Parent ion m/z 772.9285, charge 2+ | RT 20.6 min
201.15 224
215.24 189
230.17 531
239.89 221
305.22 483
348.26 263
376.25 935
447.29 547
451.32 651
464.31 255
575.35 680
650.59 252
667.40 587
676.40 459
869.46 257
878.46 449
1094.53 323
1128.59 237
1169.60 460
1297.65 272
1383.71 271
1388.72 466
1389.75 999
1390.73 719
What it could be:
1. (+304.21)-AAQTSDSEK(+304.21): 99%
PTMs: a TMTpro tag on the N-terminus and a TMTpro tag on K9
Calculated monoisotopic mass: 1543.8339 Da
Mass error: +5.5 ppm
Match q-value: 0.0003
Source protein: Transaldolase (Taldo1, Q93092)
Organism: Mus musculus
Order not fixed by the main ion series: S5-D6, S7-E8
Interpreted peaks: y1+ 451.32, y3+ 667.40, y5+ 869.46, y8+ 1169.60, b1+ 376.25, b2+ 447.29, b3+ 575.35, b4+ 676.40, b6+ 878.46, b8+ 1094.53, a1+ 348.26, tag ion 305.22

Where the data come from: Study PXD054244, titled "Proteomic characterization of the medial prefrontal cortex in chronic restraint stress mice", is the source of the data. The sample comes from Mus musculus. The sample: material: medial prefrontal cortex. Proteins were digested with trypsin. Tandem mass spectra were obtained on Orbitrap Fusion Lumos.